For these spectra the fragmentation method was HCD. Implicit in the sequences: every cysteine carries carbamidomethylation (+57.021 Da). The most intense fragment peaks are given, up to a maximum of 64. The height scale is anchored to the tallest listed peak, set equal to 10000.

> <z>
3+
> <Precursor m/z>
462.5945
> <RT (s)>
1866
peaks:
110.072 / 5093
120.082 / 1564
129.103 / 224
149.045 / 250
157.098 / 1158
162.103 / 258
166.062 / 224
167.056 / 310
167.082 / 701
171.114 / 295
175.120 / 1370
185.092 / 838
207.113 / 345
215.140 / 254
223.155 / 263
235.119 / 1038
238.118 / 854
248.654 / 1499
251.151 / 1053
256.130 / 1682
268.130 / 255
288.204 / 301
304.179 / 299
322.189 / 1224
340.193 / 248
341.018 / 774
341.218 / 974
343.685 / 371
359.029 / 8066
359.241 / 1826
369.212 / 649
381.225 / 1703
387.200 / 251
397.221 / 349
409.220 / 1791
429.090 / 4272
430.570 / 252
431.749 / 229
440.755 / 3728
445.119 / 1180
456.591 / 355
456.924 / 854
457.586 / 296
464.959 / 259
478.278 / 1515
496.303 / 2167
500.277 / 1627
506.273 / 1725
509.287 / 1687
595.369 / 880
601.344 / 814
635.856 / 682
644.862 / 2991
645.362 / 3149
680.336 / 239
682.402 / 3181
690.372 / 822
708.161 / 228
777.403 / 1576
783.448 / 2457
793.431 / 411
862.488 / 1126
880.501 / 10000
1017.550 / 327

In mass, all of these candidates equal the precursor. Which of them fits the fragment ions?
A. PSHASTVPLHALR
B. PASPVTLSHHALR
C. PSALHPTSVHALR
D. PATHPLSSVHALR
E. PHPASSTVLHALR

C fits best.

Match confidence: 99%
Peak labels:
* 880.501 = y_8
* 110.072 = imm H
* 440.755 = y_8++
* 682.402 = y_6
* 645.362 = y_12++ M+1
* 644.862 = y_12++
* 783.448 = y_7
* 496.303 = y_4
* 359.241 = y_3
* 409.220 = internal-SALH
* 506.273 = b_5
* 509.287 = y_9++
* 256.130 = b_3
* 500.277 = y_9-H2O++
* 478.278 = a_5
* 248.654 = y_4++
* 175.120 = y_1
* 322.189 = internal-ALH
* 157.098 = a_2
* 862.488 = y_8-H2O
* 251.151 = internal-LH
* 235.119 = internal-HP
* 341.218 = a_4
* 595.369 = y_5
* 238.118 = b_3-H2O
* 456.924 = p-NH3+++
* 185.092 = b_2
* 601.344 = y_11++
* 167.082 = b_2-H2O
* 635.856 = y_12-H2O++
* 369.212 = b_4
* 343.685 = b_7-H2O++
* 456.591 = p-H2O+++
* 288.204 = y_2
* 223.155 = internal-LH-CO
* 387.200 = b_8-H2O++
* 431.749 = y_8-H2O++